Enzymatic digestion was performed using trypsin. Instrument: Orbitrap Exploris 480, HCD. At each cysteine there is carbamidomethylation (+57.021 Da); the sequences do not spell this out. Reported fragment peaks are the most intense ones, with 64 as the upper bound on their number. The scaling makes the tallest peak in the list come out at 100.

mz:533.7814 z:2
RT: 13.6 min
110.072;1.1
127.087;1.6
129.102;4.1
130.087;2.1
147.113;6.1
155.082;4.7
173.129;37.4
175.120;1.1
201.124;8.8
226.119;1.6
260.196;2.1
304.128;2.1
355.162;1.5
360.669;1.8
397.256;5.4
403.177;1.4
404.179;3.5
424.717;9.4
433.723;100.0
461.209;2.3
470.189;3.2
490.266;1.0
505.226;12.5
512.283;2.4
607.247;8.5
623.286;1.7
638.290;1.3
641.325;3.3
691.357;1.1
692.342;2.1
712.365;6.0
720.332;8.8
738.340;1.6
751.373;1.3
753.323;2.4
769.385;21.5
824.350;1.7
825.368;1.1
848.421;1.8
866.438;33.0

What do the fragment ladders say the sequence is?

In neutral form, the 2+ precursor at m/z 533.7814 has a mass of 1065.548 Da.

From the C-terminus, the y series, with water plus one proton (19.018) as its origin:
y1 147.113: +128.095 = K
y2 260.196: +113.083 = L/I
y3 397.256: +137.060 = H
y4 512.283: +115.027 = D
y5 641.325: +129.042 = E
y6 712.365: +71.040 = A
y7 769.385: +57.020 = G
y8 866.438: +97.053 = P
Beyond the last y ion, up to the whole peptide (MH+): 200.12 = a gap, perhaps L/I + S, or T + V

Reading, N- to C-terminus: [200.12 Da]PGAEDHLK (unresolved stretches are given as masses). Mass does not tell L from I, so L stands for either.

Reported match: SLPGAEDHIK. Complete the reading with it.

200.12: SL, 200.116 by calculation
The whole peptide comes to 1065.545 Da, against 1065.548 measured.

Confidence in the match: almost certain, 99%
Ions assigned: 433.723: y_8++ | 173.129: a_2 | 866.438: y_8 | 769.385: y_7 | 424.717: y_8-H2O++ | 201.124: b_2 | 607.247: int PGAEDH | 147.113: y_1 | 712.365: y_6 | 397.256: y_3 | 155.082: int PG | 129.102: y_1-H2O | 641.325: y_5 | 470.189: int PGAED | 512.283: y_4 | 130.087: y_1-NH3 | 260.196: y_2 | 848.421: y_8-H2O | 226.119: int PGA | 127.087: int PG-CO | 355.162: int PGAE | 751.373: y_7-H2O | 110.072: imm H | 490.266: y_9++